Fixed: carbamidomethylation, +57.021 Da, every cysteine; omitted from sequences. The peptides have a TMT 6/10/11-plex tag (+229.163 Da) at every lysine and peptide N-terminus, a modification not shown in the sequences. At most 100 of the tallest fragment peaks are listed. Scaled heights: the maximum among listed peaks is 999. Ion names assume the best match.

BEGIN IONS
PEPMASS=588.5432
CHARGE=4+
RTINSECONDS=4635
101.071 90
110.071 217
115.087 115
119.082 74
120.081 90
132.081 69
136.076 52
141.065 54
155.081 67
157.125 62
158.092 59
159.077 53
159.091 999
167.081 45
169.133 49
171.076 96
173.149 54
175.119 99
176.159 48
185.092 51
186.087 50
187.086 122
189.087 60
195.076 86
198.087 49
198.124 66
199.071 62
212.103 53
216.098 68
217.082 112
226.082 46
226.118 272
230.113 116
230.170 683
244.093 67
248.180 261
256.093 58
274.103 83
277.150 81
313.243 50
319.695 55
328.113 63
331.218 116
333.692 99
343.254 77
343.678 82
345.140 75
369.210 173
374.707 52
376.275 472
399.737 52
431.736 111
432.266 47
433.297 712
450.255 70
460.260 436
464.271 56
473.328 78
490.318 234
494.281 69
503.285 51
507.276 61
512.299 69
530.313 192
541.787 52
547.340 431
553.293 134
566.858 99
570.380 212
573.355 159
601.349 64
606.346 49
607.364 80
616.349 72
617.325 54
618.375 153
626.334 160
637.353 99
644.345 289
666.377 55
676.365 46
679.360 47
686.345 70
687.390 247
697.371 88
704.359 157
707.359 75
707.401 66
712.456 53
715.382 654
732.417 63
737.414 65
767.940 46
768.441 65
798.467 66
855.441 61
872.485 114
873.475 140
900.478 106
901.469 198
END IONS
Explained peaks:
- 376.275: y1 +K
- 433.297: y2 +G
- 547.340: y3 +N
- 618.375: y4 +A
- 732.417: y5 +N
- 331.218: b1 +T
- 460.260: b2 +E
- 644.345: b4 +PS
- 715.382: b5 +A
- 901.469: b6 +W
- 530.313: y3-NH3
- 601.349: y4-NH3
- 626.334: b4-H2O
- 697.371: b5-H2O
- 432.266: a2
- 616.349: a4
- 687.390: a5
- 256.093: internal DTG-H2O
- 274.103: internal DTG
- 345.140: internal TQD
- 101.071: Imm-Q
- 159.091: Imm-W
- 230.170: intact tag
Shortlist:
  TEPSAWTQDTGDTNANGK - 99%
Modifications: only the fixed ones; Theoretical neutral mass: 2350.1443 Da; Precursor mass error: -0.2 ppm; Cleavages seen: 10 of 17; Protein: Protein LYRIC (Mtdh, Q80WJ7); Species: Mus musculus; Precursor neutral mass: 2350.144 Da

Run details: In terms of species, the sample is from Mus musculus. The sample: material: primary lung fibroblasts; tmt channels: control, hypoosmotic, hyperosmotic, low temperature, high temperature (duplicates) mixed in one run. Protease: trypsin. The instrument in this experiment was Q Exactive; ions were fragmented by HCD.